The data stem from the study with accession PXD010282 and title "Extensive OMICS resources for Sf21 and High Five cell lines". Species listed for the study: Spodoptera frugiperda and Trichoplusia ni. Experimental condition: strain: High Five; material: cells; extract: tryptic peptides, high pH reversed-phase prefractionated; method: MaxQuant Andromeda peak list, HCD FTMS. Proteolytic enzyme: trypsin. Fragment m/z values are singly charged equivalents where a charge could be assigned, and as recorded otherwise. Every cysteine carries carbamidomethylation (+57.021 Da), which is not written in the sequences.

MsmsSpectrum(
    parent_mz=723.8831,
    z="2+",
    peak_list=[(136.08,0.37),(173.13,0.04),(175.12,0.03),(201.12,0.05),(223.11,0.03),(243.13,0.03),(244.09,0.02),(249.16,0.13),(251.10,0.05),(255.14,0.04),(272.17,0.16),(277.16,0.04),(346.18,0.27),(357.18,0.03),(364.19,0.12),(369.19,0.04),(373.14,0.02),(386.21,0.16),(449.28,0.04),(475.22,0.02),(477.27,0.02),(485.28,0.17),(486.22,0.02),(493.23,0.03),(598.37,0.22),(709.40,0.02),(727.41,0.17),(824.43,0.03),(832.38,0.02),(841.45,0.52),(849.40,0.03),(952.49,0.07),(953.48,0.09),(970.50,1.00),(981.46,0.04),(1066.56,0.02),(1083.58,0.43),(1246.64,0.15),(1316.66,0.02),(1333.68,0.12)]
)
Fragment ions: 175.12 [y1] | 272.17 [y2] | 386.21 [y3] | 485.28 [y4] | 598.37 [y5] | 727.41 [y6] | 841.45 [y7] | 970.50 [y8] | 1083.58 [y9] | 1246.64 [y10] | 1333.68 [y11] | 201.12 [b2] | 364.19 [b3] | 477.27 [b4] | 849.40 [b7] | 255.14 [y2-NH3] | 369.19 [y3-NH3] | 709.40 [y6-H2O] | 824.43 [y7-NH3] | 952.49 [y8-H2O] | 953.48 [y8-NH3] | 1066.56 [y9-NH3] | 1316.66 [y11-NH3] | 346.18 [b3-H2O] | 173.13 [a2] | 449.28 [a4] | 223.11 [internal SY-CO] | 243.13 [internal IE] | 244.09 [internal EN] | 249.16 [internal YI-CO] | 251.10 [internal SY] | 277.16 [internal YI] | 357.18 [internal IEN] | 373.14 [internal ENE] | 486.22 [internal IENE] | 493.23 [internal SYIE] | 136.08 [imm Y]
Plausible peptides:
1. LSYIENEIVNPR, probability 0.99
Modified residues: none
Elemental formula: C64H103N17O21
Explained intensity: 98%
Cleavages seen: 11 of 11
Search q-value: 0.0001
Measured neutral mass: 1445.752 Da
Order not fixed by the main ion series: none